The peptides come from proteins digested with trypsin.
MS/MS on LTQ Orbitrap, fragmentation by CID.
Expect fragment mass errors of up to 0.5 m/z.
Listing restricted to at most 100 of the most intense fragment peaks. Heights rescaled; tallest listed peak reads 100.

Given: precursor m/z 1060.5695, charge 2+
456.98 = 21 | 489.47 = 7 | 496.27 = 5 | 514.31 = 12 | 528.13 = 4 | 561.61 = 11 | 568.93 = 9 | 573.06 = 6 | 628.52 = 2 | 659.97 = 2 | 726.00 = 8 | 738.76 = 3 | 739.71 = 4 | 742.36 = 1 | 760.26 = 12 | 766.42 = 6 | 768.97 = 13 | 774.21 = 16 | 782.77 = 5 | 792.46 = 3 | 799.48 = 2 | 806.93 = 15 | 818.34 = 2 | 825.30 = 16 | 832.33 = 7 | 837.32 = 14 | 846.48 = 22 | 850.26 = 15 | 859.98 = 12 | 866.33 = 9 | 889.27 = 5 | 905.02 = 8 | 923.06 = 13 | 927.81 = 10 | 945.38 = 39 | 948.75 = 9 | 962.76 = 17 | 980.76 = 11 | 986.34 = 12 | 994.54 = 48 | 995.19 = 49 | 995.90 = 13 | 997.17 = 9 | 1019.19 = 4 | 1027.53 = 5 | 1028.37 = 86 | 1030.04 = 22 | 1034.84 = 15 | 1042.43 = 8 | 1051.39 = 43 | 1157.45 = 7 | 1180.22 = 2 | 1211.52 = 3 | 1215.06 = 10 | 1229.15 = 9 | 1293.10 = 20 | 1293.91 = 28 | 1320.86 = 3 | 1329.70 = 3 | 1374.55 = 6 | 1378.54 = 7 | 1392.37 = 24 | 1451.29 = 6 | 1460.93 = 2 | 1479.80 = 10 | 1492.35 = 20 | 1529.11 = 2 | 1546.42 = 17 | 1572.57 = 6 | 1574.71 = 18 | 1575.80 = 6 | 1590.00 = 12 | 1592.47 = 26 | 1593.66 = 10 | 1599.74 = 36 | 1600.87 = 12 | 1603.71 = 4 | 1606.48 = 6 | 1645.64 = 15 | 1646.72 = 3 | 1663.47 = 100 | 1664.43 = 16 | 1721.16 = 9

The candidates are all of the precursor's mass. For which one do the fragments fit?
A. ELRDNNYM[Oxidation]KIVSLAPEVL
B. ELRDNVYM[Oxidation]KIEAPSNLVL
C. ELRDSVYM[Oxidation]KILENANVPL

It is A, ELRDNNYM[Oxidation]KIVSLAPEVL. b and y ions with a match: 19 for A, 11 for B and 5 for C.

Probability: 99%
Peak assignments:
* 456.98 = y4
* 528.13 = y5
* 1378.54 = y12
* 1492.35 = y13
* 1606.48 = y14
* 995.90 = y17++
* 905.02 = b7
* 1180.22 = b9
* 1392.37 = b11
* 1592.47 = b13
* 1663.47 = b14
* 945.38 = b16++
* 994.54 = b17++
* 1374.55 = b11-H2O
* 1645.64 = b14-H2O
* 1051.39 = precursor-H2O++
* 1593.66 = b13 13C
* 1646.72 = b14-H2O 13C
* 1664.43 = b14 13C